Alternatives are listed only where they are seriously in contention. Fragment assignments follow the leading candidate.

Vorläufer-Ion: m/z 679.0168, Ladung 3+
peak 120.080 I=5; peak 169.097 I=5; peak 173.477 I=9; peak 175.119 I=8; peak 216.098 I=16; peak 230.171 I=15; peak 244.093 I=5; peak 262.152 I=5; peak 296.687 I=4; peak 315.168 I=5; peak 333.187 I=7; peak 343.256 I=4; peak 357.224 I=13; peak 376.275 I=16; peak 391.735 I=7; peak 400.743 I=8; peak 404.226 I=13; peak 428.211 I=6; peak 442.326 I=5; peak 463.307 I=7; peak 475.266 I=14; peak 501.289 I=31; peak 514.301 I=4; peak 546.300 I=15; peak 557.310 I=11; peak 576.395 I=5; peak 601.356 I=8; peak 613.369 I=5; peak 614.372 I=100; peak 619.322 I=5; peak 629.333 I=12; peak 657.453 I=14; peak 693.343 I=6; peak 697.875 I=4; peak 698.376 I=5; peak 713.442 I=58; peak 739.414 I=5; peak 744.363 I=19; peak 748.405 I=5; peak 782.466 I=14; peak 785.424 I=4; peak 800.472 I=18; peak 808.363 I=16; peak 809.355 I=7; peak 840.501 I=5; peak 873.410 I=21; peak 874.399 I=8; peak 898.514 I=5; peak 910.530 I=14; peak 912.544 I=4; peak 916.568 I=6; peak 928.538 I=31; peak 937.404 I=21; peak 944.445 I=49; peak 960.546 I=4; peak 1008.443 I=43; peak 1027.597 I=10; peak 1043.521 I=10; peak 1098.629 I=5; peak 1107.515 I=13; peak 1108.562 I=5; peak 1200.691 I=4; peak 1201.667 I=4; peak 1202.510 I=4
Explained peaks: 175.119 y1 +R, 262.152 y2 +S, 333.187 y3 +A, 404.226 y4 +A, 475.266 y5 +A, 546.300 y6 +A, 693.343 y7 +M[+15.9949], 808.363 y8 +D, 937.404 y9 +E, 1008.443 y10 +A, 1107.515 y11 +V, 501.289 b3 +[+229.1629]-EAA, 614.372 b4 +L, 713.442 b5 +V, 800.472 b6 +S, 928.538 b7 +Q, 1027.597 b8 +V, 1098.629 b9 +A, 629.333 y7-CH4SO, 744.363 y8-CH4SO, 873.410 y9-CH4SO, 944.445 y10-CH4SO, 782.466 b6-H2O, 910.530 b7-H2O, 216.098 int. SQ, 315.168 int. VSQ, 428.211 int. QVAE, 230.171 tag ion
Leading candidate: [+229.1629]-EAALVSQVAEDM[+15.9949]AAAASR
Est. probability: 0.99
Modified residues: a TMT 6/10/11-plex tag on the N-terminus and oxidation on M12
Formula: C81[13C]4H144N23[15N]O31S
Mass error: +1.5 ppm
Share of listed intensity explained: 72%
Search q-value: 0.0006
Protein: Acyl-coenzyme A oxidase (CHLRE_16g687350v5, A0A2K3CUM5)
Protein positions: 484-501
Neutral mass: 2034.029 Da

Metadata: The sample originates from Chlamydomonas reinhardtii. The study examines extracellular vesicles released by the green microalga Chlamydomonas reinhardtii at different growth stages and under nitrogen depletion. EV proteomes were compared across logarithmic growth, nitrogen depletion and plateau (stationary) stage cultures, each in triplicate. Experimental condition: material: extracellular vesicles from culture medium. The peptides result from digestion with trypsin. Tandem mass spectra were obtained on Orbitrap Fusion by means of HCD fragmentation.